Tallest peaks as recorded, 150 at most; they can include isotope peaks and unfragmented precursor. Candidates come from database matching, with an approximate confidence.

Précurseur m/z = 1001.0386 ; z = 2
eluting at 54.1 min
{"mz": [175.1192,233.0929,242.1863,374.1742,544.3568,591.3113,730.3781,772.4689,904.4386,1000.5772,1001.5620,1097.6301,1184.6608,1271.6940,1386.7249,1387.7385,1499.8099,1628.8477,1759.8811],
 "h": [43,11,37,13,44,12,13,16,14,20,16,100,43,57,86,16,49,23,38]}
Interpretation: LKMEIDSSPVEIDQLKR
Certainty: 0.99
Chemical formula: C86H149N23O29S
Precursor error: +0.7 ppm
Share of listed intensity explained: 91%
Cleavages seen: 10 of 16
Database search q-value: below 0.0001
Residues whose order the peaks leave open: L1-K2, P9-E11, I12-D13, Q14-K16
Assigned peaks:
175.1192 y1
242.1863 b2
374.1742 internal-MEI
544.3568 y4
730.3781 b6
772.4689 y6
904.4386 b8
1097.6301 y9
1184.6608 y10
1271.6940 y11
1386.7249 y12
1387.7385 y12 isotope
1499.8099 y13
1628.8477 y14
1759.8811 y15

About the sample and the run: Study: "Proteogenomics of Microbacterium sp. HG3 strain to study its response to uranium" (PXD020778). Origin (species): Microbacterium sp. Recorded for this sample: strain: HG3. Proteolysis was carried out with trypsin. Tandem mass spectra were obtained on Q Exactive HF.